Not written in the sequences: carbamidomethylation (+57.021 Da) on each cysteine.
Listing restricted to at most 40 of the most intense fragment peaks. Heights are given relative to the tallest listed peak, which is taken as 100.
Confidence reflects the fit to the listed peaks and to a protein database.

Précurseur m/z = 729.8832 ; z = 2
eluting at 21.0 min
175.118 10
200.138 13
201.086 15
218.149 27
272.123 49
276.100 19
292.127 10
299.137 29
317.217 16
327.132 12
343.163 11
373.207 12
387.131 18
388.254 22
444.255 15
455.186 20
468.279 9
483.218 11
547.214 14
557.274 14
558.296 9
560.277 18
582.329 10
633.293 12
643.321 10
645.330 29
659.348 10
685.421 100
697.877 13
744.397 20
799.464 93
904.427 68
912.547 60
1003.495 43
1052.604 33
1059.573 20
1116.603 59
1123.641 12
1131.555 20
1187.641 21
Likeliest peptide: AAEAGM[Oxidation]INPSLAVAK, 0.99
Elemental formula: C62H107N17O21S | Explained intensity: 60% | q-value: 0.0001 | Residues the ladder does not order: A1-E3, P9-L11, A14-K15
Peak assignments:
175.118 10 ?
200.138 13 y2-H2O
201.086 15 internal-AE
218.149 27 y2
272.123 49 b3
276.100 19 internal-AGM[Oxidation]
292.127 10 ?
299.137 29 ?
317.217 16 y3
327.132 12 ?
343.163 11 b4
373.207 12 ?
387.131 18 ?
388.254 22 y4
444.255 15 ?
455.186 20 ?
468.279 9 internal-PSLAV
483.218 11 b6-CH4SO
547.214 14 b6
557.274 14 ?
558.296 9 ?
560.277 18 ?
582.329 10 ?
633.293 12 ?
643.321 10 ?
645.330 29 ?
659.348 10 ?
685.421 100 y7
697.877 13 ?
744.397 20 ?
799.464 93 y8
904.427 68 ?
912.547 60 y9
1003.495 43 ?
1052.604 33 y11-CH4SO
1059.573 20 y10
1116.603 59 y11
1123.641 12 y12-CH4SO
1131.555 20 ?
1187.641 21 y12

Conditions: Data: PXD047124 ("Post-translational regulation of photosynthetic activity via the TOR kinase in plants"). The sample analysed here came from Nicotiana benthamiana. Recorded for this sample: material: leaf; treatment: biotin labelling; extract: streptavidin enrichment of biotinylated proteins. Protein digestion was performed with trypsin. The spectra come from Q Exactive, and fragmentation was by HCD.